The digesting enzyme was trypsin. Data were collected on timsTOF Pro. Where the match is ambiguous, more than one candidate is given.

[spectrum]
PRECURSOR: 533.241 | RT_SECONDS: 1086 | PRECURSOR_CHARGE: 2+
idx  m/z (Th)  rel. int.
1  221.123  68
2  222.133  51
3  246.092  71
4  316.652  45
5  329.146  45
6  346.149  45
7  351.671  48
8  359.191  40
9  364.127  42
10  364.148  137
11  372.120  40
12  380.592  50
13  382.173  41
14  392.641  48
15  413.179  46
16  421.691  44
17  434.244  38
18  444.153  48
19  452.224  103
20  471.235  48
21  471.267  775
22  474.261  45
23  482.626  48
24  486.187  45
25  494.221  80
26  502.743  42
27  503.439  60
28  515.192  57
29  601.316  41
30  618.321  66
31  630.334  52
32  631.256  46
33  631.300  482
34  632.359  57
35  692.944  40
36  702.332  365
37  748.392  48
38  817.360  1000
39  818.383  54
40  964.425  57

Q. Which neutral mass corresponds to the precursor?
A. The calculation (m/z − 1.00728) × 2 returns 1064.467 Da.

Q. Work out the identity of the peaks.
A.
351.671,y6^2
364.148,b3
444.153,DAC(cam)P internal
471.267,y4
631.300,y5
702.332,y6
817.360,y7
964.425,y8

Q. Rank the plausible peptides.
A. {"TFDAC(cam)PAQR": "firm, 99%"}

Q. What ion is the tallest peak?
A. m/z 817.360 is due to y7, that is, the last 7 residues (DACPAQR), charge 1+.